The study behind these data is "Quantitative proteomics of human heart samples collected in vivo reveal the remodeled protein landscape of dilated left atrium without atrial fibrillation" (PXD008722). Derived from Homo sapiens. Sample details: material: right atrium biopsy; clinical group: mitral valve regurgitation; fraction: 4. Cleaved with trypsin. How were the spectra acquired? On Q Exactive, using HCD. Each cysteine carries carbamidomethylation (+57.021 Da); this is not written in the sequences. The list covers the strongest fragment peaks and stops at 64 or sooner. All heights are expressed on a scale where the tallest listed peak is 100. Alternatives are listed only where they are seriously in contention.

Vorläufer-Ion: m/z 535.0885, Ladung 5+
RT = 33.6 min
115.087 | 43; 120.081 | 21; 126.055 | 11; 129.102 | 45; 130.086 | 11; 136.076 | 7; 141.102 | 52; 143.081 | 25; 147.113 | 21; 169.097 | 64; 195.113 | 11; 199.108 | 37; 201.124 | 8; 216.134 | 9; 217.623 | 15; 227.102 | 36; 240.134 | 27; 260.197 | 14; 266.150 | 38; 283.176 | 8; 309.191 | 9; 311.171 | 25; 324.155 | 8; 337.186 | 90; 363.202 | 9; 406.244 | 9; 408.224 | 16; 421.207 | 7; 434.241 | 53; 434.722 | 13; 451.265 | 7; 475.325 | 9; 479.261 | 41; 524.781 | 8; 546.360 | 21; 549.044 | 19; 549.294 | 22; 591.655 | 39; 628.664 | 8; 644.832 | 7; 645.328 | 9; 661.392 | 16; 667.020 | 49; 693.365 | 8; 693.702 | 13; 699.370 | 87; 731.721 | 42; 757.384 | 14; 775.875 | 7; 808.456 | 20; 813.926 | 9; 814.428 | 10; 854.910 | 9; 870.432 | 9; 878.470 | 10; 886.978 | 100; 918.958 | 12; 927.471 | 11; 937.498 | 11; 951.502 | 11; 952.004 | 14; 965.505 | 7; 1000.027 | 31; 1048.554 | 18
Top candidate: AAPAPAPPPEPERPKEVEFDASKIK [99%]
PTMs: none; Precursor error: +1.6 ppm; Bonds covered: 16 of 24; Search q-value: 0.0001
Annotated peaks: a2 at 115.087; imm F at 120.081; y1-H2O at 129.102; y1-NH3 at 130.086; int. AP-CO at 141.102; b2 at 143.081; y1 at 147.113; int. AP at 169.097; int. PP at 195.113; int. PE-CO at 199.108; int. SK at 216.134; int. PE at 227.102; b3 at 240.134; y2 at 260.197; int. PAP at 266.150; a4 at 283.176; b4 at 311.171; int. PPE at 324.155; int. APAP at 337.186; int. PAPP at 363.202; b5 at 408.224; int. PPPE at 421.207; int. PAPAP at 434.241; a6 at 451.265; y4 at 475.325; b6 at 479.261; y5 at 546.360; y15^3+ at 591.655; y6 at 661.392; y17^3+ at 667.020; y18^3+ at 699.370; y19^3+ at 731.721; y7 at 808.456; y15-NH3^2+ at 878.470; y15^2+ at 886.978; y8 at 937.498; y16^2+ at 951.502; y16^2+ 13C at 952.004; y17^2+ at 1000.027; y18^2+ at 1048.554